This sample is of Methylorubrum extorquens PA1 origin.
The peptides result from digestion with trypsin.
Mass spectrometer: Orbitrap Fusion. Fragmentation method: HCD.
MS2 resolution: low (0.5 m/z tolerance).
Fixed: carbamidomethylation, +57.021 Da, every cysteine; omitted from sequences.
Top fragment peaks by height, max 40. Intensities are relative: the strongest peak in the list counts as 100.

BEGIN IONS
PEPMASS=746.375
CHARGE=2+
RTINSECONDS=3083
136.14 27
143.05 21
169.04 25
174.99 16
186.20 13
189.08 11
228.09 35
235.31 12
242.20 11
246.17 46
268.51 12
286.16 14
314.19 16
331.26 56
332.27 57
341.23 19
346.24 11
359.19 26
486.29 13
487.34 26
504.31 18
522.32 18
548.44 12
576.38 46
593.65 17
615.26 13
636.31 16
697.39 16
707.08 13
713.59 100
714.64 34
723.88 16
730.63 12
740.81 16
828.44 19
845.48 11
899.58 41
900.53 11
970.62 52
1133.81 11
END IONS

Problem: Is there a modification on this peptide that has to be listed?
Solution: No, there is none to report.

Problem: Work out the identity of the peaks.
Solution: 174.99 is y_1, 487.34 is y_4, 713.59 is y_6, 828.44 is y_7, 899.58 is y_8, 970.62 is y_9, 1133.81 is y_10, 189.08 is b_2, 359.19 is b_4, 522.32 is b_5, 341.23 is b_4-18, 504.31 is b_5-18, 331.26 is a_4, 228.09 is b_3-18 or y_2-18, 246.17 is y_2 or b_3, 136.14 is immonium Y, 714.64 is y_6 iso1, 900.53 is y_8 iso1

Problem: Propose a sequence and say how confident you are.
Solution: STGLYAADPELQAR
Estimated confidence: fairly high

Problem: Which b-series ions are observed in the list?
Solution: b2, b4 and b5.